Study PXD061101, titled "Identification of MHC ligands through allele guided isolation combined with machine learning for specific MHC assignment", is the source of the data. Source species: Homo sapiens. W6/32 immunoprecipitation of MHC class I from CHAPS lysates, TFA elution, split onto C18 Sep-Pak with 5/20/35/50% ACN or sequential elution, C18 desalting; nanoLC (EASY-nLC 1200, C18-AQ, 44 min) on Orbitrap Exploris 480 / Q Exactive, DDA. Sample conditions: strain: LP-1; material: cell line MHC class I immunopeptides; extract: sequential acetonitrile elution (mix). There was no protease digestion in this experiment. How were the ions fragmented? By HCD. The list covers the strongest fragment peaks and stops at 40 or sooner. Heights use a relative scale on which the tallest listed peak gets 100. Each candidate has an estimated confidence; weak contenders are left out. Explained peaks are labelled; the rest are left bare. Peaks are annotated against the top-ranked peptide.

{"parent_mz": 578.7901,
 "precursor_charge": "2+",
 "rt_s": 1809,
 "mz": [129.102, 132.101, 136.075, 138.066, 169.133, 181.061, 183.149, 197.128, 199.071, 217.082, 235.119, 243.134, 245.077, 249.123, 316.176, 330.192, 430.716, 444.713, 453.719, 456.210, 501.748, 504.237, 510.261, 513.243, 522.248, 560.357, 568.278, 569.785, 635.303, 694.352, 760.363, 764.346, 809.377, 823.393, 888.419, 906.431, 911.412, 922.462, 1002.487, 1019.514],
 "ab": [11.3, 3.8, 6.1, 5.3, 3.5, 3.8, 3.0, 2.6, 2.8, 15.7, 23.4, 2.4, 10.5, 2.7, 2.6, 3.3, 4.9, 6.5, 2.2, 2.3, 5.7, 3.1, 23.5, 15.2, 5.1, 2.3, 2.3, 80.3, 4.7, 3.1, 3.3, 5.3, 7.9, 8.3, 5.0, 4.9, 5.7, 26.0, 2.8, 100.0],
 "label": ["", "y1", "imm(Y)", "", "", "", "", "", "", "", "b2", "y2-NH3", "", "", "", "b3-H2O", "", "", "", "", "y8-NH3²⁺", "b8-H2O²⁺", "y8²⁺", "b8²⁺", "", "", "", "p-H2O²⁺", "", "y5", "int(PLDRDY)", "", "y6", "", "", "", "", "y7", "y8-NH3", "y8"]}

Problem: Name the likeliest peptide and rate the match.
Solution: HPLDRDYQL
Probability: 99%

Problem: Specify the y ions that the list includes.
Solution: y1, y5, y6, y7 and y8.

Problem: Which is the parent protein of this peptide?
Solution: Protein mono-ADP-ribosyltransferase PARP3 (PARP3, Q9Y6F1), residues 313 to 321.